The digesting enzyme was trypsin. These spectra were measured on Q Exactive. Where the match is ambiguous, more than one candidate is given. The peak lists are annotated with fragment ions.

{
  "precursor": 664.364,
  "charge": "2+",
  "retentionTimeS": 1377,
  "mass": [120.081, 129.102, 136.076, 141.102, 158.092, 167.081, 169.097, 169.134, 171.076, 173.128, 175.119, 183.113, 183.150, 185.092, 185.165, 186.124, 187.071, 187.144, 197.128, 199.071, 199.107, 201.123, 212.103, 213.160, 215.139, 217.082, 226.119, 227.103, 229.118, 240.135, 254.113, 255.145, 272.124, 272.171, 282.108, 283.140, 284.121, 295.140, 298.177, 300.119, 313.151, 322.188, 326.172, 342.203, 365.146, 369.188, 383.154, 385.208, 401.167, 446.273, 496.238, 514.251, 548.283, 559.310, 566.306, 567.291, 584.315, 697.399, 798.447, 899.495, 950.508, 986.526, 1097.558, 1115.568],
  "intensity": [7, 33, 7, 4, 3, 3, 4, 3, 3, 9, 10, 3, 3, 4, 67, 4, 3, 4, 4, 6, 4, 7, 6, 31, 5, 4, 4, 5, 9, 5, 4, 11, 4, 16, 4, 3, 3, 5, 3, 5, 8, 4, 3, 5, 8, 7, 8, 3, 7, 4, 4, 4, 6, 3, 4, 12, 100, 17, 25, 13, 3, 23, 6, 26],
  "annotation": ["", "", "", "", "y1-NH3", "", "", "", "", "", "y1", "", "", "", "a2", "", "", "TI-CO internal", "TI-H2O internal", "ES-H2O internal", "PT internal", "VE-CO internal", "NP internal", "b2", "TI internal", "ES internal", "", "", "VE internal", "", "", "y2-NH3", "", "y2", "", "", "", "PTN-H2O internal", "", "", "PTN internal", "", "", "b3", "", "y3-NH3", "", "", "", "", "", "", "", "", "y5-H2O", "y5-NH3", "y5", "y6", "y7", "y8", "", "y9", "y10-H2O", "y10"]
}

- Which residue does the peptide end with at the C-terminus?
  Arginine, i.e. R.

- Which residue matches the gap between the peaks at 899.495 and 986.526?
  For a gap of 87.031, the match is serine (S), with residue mass 87.032.

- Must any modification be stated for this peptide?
  Modifications to report: none.

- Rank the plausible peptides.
  LVESTTIPTNPR (0.99)